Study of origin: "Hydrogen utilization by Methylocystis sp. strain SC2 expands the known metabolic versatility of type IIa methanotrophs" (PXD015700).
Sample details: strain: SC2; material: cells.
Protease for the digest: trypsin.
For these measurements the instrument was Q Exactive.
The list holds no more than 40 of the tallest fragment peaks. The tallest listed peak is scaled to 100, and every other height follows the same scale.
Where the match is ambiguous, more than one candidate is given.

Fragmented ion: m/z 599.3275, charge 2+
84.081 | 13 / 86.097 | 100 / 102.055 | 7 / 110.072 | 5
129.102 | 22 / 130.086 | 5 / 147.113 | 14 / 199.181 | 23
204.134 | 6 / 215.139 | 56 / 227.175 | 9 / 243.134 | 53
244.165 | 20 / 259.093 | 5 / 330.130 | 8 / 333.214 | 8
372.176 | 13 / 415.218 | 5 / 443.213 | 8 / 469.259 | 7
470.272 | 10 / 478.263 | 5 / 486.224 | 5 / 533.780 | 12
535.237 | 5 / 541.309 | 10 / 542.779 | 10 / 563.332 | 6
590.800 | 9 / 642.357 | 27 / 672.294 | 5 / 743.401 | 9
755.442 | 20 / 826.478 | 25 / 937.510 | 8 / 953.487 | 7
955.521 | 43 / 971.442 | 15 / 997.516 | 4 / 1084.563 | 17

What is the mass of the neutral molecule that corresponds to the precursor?
1196.640 Da [(m/z − 1.00728) × 2].

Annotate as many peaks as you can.
- y1, 147.11
- y3, 333.21
- y4, 470.27
- y5, 541.31
- y6, 642.36
- y7, 755.44
- y8, 826.48
- y9, 955.52
- y9^2, 478.26
- y10, 1084.56
- b2, 243.13
- b3, 372.18
- b4, 443.21
- y1-18, 129.10
- y1-17, 130.09
- y9-18, 937.51
- y9-18^2, 469.26
- y10-18^2, 533.78
- a2, 215.14
- a4, 415.22
- int EE, 259.09
- int EEA, 330.13
- Imm-K-17, 84.08
- Imm-L/I, 86.10
- Imm-E, 102.06
- Imm-H, 110.07

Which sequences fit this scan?
IEEALTAHSVK (very strong)

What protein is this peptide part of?
Ribosomal RNA small subunit methyltransferase I (rsmI, A0A3G8M2M5, Methylocystis rosea), residues 264 to 274.

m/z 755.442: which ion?
Peak m/z 755.442 -> y7: the last 7 residues (LTAHSVK), charge 1+.